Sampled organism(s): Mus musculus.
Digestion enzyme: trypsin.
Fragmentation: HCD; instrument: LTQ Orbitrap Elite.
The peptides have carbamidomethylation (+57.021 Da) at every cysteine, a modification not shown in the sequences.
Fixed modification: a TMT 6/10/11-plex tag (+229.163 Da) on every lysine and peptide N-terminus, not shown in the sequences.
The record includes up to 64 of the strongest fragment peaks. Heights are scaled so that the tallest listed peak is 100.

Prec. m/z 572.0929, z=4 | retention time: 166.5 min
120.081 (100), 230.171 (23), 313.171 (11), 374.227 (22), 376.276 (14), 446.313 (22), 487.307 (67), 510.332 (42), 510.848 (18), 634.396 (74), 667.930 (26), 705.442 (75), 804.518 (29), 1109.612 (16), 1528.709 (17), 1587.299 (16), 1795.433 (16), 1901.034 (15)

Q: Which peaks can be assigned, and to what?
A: 376.276 (y1+) | 446.313 (y4++) | 510.332 (y5++) | 667.930 (y8++) | 374.227 (b2+) | 487.307 (b3+) | 634.396 (b4+) | 705.442 (b5+) | 804.518 (b6+) | 120.081 (Imm-F) | 230.171 (whole tag)

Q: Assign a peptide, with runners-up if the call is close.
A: GSIFAVFDSIQSAKK, high, 99%

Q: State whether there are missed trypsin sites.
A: Count: 1. Location: after K14.

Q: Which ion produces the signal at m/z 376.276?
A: Identity of m/z 376.276: y1+ - the last residue (K), charge 1+.

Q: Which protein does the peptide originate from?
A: Lupus La protein homolog (Ssb, P32067), residues 152 to 166.